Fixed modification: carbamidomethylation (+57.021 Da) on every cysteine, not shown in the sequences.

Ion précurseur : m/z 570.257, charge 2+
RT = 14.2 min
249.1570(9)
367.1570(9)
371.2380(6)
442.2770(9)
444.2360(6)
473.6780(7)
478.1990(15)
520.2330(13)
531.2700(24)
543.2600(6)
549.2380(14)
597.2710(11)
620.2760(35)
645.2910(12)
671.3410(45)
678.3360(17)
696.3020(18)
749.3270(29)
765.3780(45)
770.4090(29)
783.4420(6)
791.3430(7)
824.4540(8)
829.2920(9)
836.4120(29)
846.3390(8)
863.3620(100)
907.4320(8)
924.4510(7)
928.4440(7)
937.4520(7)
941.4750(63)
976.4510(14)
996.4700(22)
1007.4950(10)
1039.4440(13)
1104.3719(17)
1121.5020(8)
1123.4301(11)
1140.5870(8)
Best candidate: YLNEAAGDMR
P(correct): 0.99
Modified residues: none
Taxon: Periconia digitata
Order not fixed by the main ion series: G7-R10
Fragment annotation: 478.1990 (y4+), 549.2380 (y5+ +A), 620.2760 (y6+ +A), 749.3270 (y7+ +E), 863.3620 (y8+ +N), 976.4510 (y9+ +L), 520.2330 (b4+), 846.3390 (y8-NH3+), 645.2910 (b6-NH3+), 249.1570 (a2+)

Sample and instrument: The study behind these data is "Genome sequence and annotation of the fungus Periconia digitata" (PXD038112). The sample is from Periconia digitata. Conditions of this sample: strain: Y3 (CNCM I-4278); material: mycelium. Protease used: trypsin. Run on timsTOF Pro.